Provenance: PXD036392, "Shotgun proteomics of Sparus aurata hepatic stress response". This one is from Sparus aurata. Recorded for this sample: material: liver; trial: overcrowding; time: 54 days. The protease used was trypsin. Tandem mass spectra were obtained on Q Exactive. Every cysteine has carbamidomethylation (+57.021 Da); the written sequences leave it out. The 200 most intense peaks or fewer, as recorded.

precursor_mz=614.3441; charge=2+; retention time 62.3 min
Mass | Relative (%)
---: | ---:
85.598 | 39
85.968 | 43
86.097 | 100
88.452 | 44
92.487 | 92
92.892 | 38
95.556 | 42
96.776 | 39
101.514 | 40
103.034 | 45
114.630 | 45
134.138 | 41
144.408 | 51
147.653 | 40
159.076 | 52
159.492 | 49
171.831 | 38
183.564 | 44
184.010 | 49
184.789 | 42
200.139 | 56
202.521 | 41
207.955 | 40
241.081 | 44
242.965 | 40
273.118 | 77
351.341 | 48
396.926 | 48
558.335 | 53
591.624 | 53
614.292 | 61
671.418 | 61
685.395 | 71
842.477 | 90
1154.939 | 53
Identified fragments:
558.34	y(5)
671.42	y(6) +I
842.48	y(8) +GN
159.08	b(2) +TG
273.12	b(3) +N
86.10	imm(L/I)
ID: TGNLGNIVQVGR
Reliability: 90%
Chemical formula: C51H90N18O17
Calculated mass: 1226.6731 Da
Precursor error: +0.4 ppm
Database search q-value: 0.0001
Protein match: Large ribosomal subunit protein eL22 (RPL22L1, A0A671X954)
Organism: Sparus aurata
Stretches of unproven order: T1-G2, G5-N6, V8-R12